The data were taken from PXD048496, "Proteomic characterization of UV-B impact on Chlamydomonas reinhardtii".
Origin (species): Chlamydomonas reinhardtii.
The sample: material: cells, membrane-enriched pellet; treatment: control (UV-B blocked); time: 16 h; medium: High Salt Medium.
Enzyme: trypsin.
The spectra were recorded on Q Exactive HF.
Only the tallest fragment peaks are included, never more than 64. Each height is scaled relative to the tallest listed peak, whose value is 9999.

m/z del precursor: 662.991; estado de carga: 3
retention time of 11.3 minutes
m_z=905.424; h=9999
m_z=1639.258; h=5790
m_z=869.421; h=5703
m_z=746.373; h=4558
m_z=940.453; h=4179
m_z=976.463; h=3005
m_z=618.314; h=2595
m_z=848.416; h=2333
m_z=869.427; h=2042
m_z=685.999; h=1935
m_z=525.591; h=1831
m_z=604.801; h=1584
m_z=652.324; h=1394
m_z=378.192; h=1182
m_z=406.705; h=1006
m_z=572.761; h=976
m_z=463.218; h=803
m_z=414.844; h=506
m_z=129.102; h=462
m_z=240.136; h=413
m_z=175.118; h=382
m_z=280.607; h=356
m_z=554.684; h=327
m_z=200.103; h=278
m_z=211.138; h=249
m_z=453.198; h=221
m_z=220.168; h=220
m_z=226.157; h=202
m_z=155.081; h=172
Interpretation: RAAAAAADGGGAAAGTESDVAAR
Assignment confidence: 90%
PTMs: none | Cleavages seen: 9 of 22 | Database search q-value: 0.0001 | Taxon: Chlamydomonas reinhardtii | Neutral mass: 1985.951 Da | Residues whose order the peaks leave open: R1-G9, T16-E17, S18-A22
Ions assigned:
905.424 y9
869.421 b11
940.453 b12
976.463 y10
618.314 y6
848.416 y8
378.192 b9++
406.705 b10++
175.118 y1
200.103 int GAA